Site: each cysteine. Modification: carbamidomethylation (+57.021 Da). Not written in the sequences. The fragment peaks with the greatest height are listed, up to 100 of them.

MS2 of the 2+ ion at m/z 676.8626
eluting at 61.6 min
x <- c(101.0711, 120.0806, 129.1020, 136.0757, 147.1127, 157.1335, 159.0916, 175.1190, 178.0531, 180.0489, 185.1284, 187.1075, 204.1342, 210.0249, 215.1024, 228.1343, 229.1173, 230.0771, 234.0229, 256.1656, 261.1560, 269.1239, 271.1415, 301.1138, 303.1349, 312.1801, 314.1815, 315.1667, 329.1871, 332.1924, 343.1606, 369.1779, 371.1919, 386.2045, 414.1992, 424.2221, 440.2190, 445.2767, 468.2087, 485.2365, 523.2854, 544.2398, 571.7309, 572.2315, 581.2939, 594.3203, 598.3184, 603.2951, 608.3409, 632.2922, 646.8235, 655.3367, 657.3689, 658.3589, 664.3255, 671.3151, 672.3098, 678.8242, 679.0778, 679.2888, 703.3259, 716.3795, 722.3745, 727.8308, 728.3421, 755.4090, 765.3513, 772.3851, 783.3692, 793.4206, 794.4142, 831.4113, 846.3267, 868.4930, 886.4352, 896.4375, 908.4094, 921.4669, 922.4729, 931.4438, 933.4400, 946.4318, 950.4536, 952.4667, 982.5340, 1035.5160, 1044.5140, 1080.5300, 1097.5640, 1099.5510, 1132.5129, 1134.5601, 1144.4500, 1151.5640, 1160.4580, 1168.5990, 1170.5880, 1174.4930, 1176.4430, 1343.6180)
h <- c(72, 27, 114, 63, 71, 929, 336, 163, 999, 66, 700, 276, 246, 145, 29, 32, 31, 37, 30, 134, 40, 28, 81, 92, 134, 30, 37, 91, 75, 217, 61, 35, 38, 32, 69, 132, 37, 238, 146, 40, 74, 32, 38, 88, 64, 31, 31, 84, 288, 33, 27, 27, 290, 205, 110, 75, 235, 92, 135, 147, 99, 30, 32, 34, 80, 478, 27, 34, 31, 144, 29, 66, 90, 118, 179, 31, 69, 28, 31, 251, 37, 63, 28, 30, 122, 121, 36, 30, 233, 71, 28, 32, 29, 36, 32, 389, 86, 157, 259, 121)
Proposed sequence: ALADNLFYLQGK (secure)
Chemical formula: C63H97N15O18; Mass error: -2.2 ppm; Share of listed intensity explained: 47%; Cleavages seen: 10 of 11; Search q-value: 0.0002; Source protein: Glycogen phosphorylase (glgP, P73511); Position in protein: 32-43
Fragment assignments: 101.0711 (imm(Q)); 120.0806 (imm(F)); 129.1020 (y1-H2O); 136.0757 (imm(Y)); 147.1127 (y1); 157.1335 (a2); 185.1284 (b2); 187.1075 (y2-NH3); 204.1342 (y2); 228.1343 (int(NL)); 230.0771 (int(DN)); 256.1656 (b3); 301.1138 (int(ADN)); 314.1815 (y3-H2O); 315.1667 (y3-NH3); 332.1924 (y3); 343.1606 (int(DNL)); 371.1919 (b4); 414.1992 (int(LADN)); 424.2221 (int(LFY)); 445.2767 (y4); 468.2087 (b5-NH3); 485.2365 (b5); 581.2939 (b6-NH3); 598.3184 (b6); 608.3409 (y5); 755.4090 (y6); 868.4930 (y7); 982.5340 (y8); 1080.5300 (y9-NH3); 1097.5640 (y9); 1151.5640 (y10-NH3); 1168.5990 (y10)
Likely also present: DVWGTQPNWDDIYQHR, 3+, precursor 677.31. Ions: 175.1190 (y1); 215.1024 (b2); 312.1801 (y2); 603.2951 (y4); 716.3795 (y5); 831.4113 (y6); 946.4318 (y7); 1132.5129 (y8); 1343.6180 (y10)

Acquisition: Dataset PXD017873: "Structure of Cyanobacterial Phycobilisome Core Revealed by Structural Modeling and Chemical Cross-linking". The sample originates from Synechocystis sp. PCC 6803 substr. GT-S. The sample: treatment: BS3 chemical cross-linking. Proteins were subjected to digestion with trypsin. Mass spectrometer used: Q Exactive HF.